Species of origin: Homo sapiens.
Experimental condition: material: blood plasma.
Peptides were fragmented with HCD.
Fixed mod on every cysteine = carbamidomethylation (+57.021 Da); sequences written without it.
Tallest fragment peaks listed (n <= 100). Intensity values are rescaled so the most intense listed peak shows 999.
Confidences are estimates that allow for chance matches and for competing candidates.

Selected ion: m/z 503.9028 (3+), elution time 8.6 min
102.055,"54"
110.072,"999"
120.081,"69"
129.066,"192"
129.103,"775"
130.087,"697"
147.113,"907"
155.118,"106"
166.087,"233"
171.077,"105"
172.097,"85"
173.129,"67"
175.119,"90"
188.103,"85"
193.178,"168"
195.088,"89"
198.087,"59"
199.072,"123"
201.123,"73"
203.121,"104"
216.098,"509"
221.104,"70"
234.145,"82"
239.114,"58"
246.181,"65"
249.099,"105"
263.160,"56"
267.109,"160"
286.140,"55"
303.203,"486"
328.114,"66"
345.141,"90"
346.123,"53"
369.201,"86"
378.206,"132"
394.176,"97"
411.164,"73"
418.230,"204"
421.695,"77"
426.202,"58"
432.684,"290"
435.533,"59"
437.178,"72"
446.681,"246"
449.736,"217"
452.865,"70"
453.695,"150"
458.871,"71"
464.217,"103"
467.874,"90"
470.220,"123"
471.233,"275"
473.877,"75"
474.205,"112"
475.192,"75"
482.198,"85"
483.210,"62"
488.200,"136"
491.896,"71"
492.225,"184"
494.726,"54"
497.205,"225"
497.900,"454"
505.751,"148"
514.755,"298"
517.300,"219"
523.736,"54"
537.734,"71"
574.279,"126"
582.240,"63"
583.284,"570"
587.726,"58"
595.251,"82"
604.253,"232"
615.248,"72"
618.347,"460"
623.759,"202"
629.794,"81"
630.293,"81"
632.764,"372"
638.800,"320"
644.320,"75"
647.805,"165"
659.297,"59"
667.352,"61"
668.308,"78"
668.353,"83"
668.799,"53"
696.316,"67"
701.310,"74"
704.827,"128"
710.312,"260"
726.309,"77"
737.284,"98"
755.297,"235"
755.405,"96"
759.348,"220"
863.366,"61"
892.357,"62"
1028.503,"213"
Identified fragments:
102.055,Imm-E
110.072,Imm-H
129.103,y1-H2O+
130.087,y1-NH3+
147.113,y1+
173.129,TV-CO internal
188.103,a2+
195.088,HG internal
198.087,b2-H2O+
199.072,b2-NH3+
201.123,TV internal
216.098,b2+
221.104,HT-H2O internal
239.114,HT internal
246.181,y2+
249.099,EH-H2O internal
267.109,EH internal
303.203,y3+
328.114,b3-NH3+
345.141,b3+
369.201,y7-H2O++
378.206,y7++
411.164,EHGS internal
418.230,y4+
446.681,b8++
470.220,y13+++
482.198,b4+
488.200,b9-H2O++
497.205,b9++
497.900,prec-H2O+++
505.751,y10-H2O++
514.755,y10++
517.300,y5+
537.734,b10-H2O++
574.279,y11-H2O++
583.284,y11++
595.251,b11-H2O++
604.253,b11++
618.347,y6+
623.759,b12-H2O++
632.764,b12++
638.800,y12-H2O++
647.805,y12++
696.316,y13-NH3++
704.827,y13++
737.284,b7-H2O+
755.297,b7+
755.405,y7+
892.357,b8+
1028.503,y10+
Top hit: TNEHGSEHTVDGVK, 0.99
Molecular formula: C61H96N20O25
Theoretical neutral mass: 1508.6855 Da
Error: +0.7 ppm
Protein's organism: Homo sapiens
Precursor neutral mass: 1508.687 Da
Order not shown by the fragments: G5-E7